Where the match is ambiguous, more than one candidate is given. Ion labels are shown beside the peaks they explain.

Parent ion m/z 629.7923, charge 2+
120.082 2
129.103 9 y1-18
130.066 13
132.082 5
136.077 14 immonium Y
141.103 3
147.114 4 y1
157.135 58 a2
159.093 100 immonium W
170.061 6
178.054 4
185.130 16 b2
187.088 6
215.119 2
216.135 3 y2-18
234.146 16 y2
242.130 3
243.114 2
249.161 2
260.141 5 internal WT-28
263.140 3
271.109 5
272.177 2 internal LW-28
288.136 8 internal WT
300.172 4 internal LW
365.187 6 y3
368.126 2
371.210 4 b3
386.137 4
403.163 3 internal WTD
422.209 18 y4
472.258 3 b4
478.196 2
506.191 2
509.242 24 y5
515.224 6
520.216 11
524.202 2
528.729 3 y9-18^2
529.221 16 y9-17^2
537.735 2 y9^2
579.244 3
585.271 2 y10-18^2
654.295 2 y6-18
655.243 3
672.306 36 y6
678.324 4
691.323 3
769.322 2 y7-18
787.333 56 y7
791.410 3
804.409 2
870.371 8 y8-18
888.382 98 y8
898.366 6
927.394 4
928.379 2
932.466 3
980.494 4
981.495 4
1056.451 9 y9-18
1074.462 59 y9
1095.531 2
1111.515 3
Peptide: ALWTDYSGMSK, almost certain, 99%
Modified residues: none
Chemical formula: C56H83N13O18S
Error: +0.1 ppm
Bond coverage: 9 of 10
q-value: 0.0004
Species: Kuenenia stuttgartiensis

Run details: Sample source (organism): Candidatus Kuenenia stuttgartensis. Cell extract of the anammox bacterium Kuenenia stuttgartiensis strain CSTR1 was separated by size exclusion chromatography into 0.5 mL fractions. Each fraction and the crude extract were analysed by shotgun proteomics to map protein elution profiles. The sample: run type: fraction series; strain: CSTR1; material: cell extract; extract: size exclusion fraction F18 (0.5 mL); fraction: F18. The peptides come from proteins digested with trypsin. The spectra come from Orbitrap Fusion, and fragmentation was by HCD.